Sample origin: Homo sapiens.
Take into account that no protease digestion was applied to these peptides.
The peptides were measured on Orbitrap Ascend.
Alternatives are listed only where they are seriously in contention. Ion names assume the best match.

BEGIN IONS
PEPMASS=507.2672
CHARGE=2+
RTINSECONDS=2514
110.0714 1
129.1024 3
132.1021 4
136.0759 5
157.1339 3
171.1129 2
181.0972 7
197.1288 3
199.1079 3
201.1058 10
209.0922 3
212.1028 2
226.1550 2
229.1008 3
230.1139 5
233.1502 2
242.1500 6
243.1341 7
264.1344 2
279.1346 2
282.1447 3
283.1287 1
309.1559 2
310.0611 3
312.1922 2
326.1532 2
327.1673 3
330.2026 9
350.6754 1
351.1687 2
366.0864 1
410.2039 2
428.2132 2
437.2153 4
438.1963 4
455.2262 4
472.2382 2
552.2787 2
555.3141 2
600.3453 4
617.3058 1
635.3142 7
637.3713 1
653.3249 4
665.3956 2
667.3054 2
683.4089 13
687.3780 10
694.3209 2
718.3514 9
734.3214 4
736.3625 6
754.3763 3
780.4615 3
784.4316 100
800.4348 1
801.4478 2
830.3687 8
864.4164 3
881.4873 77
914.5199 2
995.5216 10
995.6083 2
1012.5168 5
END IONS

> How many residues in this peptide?
Length: 9 residues.

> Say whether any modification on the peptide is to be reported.
No, none to report.

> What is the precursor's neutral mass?
By the relation M = (m/z − 1.00728) × 2, M is 1012.520 Da.

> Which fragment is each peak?
132.1021	y1 +L
327.1673	b3 +QPT
455.2262	b4 +Q
552.2787	b5 +P
653.3249	b6 +T
754.3763	b7 +T
242.1500	y2-H2O
243.1341	y2-NH3
209.0922	b2-NH3
309.1559	b3-H2O
437.2153	b4-H2O
438.1963	b4-NH3
635.3142	b6-H2O
736.3625	b7-H2O
864.4164	b8-H2O

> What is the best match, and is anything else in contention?
QPTQPTTQL
Match confidence: near certain